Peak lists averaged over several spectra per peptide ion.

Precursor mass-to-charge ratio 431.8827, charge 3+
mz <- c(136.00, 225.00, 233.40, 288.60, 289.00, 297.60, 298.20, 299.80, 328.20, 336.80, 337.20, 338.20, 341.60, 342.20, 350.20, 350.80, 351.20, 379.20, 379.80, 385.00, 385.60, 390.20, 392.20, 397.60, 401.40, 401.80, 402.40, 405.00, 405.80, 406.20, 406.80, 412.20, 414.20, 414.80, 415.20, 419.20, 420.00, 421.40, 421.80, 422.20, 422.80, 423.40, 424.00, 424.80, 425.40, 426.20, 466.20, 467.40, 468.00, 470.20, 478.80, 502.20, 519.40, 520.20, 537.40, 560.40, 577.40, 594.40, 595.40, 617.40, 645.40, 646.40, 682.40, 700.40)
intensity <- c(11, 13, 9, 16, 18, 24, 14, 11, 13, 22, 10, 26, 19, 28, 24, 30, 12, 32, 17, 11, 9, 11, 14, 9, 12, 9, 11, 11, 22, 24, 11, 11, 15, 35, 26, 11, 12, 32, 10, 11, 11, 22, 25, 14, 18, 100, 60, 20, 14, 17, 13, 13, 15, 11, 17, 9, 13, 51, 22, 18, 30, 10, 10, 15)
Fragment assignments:
* 338.20 = y2 +YR
* 466.20 = y3 +Q
* 594.40 = y4 +Q
* 379.20 = y5^2+ +Y
* 337.20 = b3 +QHA
* 700.40 = b6 +SLY
* 350.80 = b6^2+
* 414.80 = b7^2+ +Q
* 478.80 = b8^2+ +Q
* 560.40 = b9^2+ +Y
* 426.20 = p-18^3+
* 136.00 = Y immonium
* 467.40 = y3 isotope
* 595.40 = y4 isotope
Best match: QHASLYQQYR
Estimated confidence: 99%
Alternatives: none close
Elemental formula: C57H84N18O17; Matched intensity: 36%; Backbone bonds with an ion: 6 of 9

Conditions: The biological material was derived from Danio rerio. The fragments were produced by CID. Fragment m/z values are accurate only to about 0.5.